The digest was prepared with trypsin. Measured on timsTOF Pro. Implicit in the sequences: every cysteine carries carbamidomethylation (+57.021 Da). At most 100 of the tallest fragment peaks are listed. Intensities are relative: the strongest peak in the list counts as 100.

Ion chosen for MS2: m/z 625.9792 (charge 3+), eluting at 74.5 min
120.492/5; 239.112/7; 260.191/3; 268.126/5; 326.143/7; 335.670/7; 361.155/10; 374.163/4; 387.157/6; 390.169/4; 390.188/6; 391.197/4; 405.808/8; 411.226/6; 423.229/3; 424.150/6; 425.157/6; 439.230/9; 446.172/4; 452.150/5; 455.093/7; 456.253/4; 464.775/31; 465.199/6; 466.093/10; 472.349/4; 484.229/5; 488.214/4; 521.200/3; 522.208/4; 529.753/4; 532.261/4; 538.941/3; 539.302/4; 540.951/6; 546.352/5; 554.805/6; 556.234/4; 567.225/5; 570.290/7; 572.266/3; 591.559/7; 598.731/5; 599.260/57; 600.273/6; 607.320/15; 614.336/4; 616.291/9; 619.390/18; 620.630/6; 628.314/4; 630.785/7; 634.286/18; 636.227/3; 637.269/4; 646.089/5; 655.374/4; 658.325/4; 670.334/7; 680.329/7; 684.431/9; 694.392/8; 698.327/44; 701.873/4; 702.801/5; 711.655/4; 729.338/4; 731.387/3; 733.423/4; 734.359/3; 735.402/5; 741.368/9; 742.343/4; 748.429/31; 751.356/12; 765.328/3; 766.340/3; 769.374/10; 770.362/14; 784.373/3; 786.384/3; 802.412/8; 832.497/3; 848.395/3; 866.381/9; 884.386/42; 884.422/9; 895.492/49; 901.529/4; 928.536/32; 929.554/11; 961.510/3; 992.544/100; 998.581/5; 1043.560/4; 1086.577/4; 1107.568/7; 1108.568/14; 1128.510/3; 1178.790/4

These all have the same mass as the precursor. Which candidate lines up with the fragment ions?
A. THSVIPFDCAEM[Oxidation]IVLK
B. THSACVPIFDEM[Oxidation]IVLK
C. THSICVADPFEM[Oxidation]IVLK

Candidate C: THSICVADPFEM[Oxidation]IVLK. b and y ions that find a matching peak: 7 for A, 7 for B and 15 for C.

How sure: 0.99
Ion assignments:
| m/z | ion |
|---|---|
| 239.11 | b2 |
| 326.14 | b3 |
| 361.16 | internal SIC |
| 390.17 | internal EM[Oxidation]I |
| 424.15 | internal FEM[Oxidation] |
| 439.23 | b4 |
| 446.17 | internal CVAD |
| 472.35 | y4 |
| 599.26 | b5 |
| 619.39 | y5 |
| 634.29 | internal PFEM[Oxidation]I |
| 670.33 | a6 |
| 680.33 | b6-H2O |
| 684.43 | y6-CH4SO |
| 698.33 | b6 |
| 702.80 | b12++ |
| 731.39 | y6-NH3 |
| 741.37 | a7 |
| 748.43 | y6 |
| 751.36 | b7-H2O |
| 769.37 | b7 |
| 866.38 | b8-H2O |
| 884.39 | b8 |
| 895.49 | y7 |
| 992.54 | y8 |
| 1107.57 | y9 |
| 1128.51 | b10 |